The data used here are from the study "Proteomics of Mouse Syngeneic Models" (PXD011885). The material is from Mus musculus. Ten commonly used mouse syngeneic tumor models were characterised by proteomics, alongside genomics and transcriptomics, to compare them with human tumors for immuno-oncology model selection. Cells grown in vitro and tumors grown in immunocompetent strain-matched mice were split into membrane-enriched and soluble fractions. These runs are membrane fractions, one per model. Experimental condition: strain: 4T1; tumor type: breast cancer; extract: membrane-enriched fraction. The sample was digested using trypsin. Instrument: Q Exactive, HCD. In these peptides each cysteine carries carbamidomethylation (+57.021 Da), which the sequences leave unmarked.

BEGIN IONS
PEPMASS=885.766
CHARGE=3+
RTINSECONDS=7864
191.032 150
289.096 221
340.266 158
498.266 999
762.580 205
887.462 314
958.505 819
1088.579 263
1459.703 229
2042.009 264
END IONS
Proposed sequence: CQSMGLLPTHASDWLAFIEPPER
Estimated confidence: 60%
Annotation:
* 498.266 = y4
* 887.462 = y7
* 958.505 = y8
* 289.096 = b2